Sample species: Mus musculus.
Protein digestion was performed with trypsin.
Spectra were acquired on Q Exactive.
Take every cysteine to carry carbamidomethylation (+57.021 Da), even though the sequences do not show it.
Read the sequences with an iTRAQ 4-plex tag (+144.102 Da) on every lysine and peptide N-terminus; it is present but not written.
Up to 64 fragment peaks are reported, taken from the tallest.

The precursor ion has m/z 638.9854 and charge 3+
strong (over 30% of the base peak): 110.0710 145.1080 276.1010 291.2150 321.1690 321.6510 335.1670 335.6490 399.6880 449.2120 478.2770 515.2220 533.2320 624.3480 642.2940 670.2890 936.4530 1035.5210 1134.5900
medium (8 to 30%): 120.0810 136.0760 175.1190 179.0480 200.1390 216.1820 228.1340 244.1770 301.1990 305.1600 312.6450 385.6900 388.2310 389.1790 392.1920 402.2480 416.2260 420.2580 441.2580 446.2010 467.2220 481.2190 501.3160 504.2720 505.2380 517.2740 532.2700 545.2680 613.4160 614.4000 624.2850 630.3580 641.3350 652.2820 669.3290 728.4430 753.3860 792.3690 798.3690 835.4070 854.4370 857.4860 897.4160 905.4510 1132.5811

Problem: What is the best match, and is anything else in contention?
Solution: EDGSHINIIKDEPC
Chance of being right: 0.99

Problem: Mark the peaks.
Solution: immonium H at 110.07, whole tag at 145.11, y1 at 179.05, y2 at 276.10, b5²⁺ at 335.65, b2 at 389.18, b6²⁺ at 392.19, b3 at 446.20, b7²⁺ at 449.21, internal HINI at 478.28, internal IKD at 501.32, a4 at 505.24, b4-H2O at 515.22, internal KDE at 517.27, b4 at 533.23, internal NIIK at 613.42, internal IIKD at 614.40, internal IKDE at 630.36, a5 at 642.29, b5-H2O at 652.28, b5 at 670.29, y5 at 792.37, b7 at 897.42, y6 at 905.45, y8 at 1132.58

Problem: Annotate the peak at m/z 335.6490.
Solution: It is b5²⁺ at m/z 335.6490: the first 5 residues (EDGSH), charge 2+.

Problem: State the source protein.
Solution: Serine protease inhibitor Kazal-type 2 (Spink2, Q8BMY7), residues 73 to 86.

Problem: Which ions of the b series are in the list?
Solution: b2, b3, b4, b5, b6 and b7.